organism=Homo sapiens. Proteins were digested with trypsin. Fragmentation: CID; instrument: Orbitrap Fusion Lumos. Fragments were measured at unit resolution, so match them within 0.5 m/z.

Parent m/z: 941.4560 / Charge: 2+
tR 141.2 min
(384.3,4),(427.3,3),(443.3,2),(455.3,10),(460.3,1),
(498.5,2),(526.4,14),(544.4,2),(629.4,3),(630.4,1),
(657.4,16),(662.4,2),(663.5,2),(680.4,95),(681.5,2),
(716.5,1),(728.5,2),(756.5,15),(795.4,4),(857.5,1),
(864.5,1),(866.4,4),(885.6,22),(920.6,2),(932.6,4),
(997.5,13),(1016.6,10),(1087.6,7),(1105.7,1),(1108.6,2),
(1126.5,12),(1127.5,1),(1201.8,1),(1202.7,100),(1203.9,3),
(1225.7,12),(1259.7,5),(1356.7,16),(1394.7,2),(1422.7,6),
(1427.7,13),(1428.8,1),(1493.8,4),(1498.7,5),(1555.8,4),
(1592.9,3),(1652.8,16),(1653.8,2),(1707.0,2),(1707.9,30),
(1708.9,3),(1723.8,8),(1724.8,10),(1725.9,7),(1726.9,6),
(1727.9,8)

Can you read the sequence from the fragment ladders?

Precursor: m/z 941.4560; charge: 2+; neutral mass: 1880.897 Da.

Beginning at water plus a proton (19.018), read the y ions from the C-terminus:
y ion 460.3: +441.3 = a gap, left open
y ion 680.4: +220.1 = possibly G + Y (order not shown)
y ion 795.4: +115.0 = D
y ion 866.4: +71.0 = A
y ion 997.5: +131.1 = M
y ion 1126.5: +129.0 = E
y ion 1225.7: +99.2 = V
y ion 1356.7: +131.0 = M
y ion 1427.7: +71.0 = A
y ion 1498.7: +71.0 = A
y ion 1555.8: +57.1 = G
From the last y ion up to MH+: 326.1 = P with the terminal +229.16

The b ladder begins at 1.007 (a proton) and is read from the N-terminus:
b2 384.3: +383.3 = possibly G + P, after taking off the terminal +229.16 (order not shown)
b3 455.3: +71.0 = A
b4 526.4: +71.1 = A
b5 657.4: +131.0 = M
b6 756.5: +99.1 = V
b7 885.6: +129.1 = E
b8 1016.6: +131.0 = M
b9 1087.6: +71.0 = A
b10 1202.7: +115.1 = D
b11 1259.7: +57.0 = G
b12 1422.7: +163.0 = Y
b13 1493.8: +71.1 = A
b14 1592.9: +99.1 = V
b15 1707.9: +115.0 = D
Remainder from the last b ion to MH+ minus water: 156.0 = R

With a calculated mass of 1880.896 Da, [+229.1629]-PGAAMVEMADGYAVDR is the matched peptide.

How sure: 0.99
Peak annotations:
384.3 → b2
427.3 → a3
455.3 → b3
460.3 → y4
498.5 → a4
526.4 → b4
629.4 → a5
657.4 → b5
662.4 → y6-H2O
680.4 → y6
681.5 → y6 isotope
756.5 → b6
795.4 → y7
866.4 → y8
885.6 → b7
932.6 → p-H2O++
997.5 → y9
1016.6 → b8
1087.6 → b9
1108.6 → y10-H2O
1126.5 → y10
1127.5 → y10 isotope
1202.7 → b10
1225.7 → y11
1259.7 → b11
1356.7 → y12
1422.7 → b12
1427.7 → y13
1428.8 → y13 isotope
1493.8 → b13
1498.7 → y14
1555.8 → y15
1592.9 → b14
1707.9 → b15
1708.9 → b15 isotope